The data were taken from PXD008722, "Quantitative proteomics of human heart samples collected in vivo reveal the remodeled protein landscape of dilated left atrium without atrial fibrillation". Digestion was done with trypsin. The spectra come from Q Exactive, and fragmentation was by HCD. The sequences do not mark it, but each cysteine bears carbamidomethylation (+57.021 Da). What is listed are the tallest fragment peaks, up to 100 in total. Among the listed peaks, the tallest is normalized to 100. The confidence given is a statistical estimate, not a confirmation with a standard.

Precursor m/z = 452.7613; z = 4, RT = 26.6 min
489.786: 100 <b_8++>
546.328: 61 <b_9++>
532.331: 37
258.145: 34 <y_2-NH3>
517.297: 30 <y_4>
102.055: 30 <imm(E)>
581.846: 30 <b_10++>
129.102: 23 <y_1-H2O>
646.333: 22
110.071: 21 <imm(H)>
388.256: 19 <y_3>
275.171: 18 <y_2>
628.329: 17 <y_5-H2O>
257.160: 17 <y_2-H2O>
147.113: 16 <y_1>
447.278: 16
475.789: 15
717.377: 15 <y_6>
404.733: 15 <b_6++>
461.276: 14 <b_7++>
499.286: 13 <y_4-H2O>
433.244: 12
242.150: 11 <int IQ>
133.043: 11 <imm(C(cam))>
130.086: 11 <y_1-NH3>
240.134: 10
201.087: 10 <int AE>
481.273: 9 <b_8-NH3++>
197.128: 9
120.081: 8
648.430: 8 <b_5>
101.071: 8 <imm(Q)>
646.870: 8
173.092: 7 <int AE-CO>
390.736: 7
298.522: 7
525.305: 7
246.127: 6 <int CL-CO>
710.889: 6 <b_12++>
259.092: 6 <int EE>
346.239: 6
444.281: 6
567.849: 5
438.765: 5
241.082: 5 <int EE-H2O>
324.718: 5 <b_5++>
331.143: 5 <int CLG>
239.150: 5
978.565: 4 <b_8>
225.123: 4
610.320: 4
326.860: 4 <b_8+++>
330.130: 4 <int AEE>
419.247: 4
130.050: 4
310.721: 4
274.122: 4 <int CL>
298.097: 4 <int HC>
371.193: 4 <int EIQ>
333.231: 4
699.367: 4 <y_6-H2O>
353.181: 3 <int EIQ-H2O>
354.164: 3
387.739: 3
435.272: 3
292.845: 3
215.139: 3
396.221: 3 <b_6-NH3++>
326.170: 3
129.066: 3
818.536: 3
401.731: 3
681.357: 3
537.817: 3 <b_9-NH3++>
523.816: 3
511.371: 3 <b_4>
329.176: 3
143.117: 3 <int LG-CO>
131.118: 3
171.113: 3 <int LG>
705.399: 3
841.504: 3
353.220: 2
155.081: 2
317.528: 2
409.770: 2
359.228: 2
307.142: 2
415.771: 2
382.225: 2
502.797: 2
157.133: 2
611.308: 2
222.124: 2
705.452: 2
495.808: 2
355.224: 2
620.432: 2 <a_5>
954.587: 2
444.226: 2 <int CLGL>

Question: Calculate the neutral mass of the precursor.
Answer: 1807.016 Da [(m/z − 1.00728) × 4].

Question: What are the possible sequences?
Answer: KRILHCLGLAEEIQK
ID confidence: 99%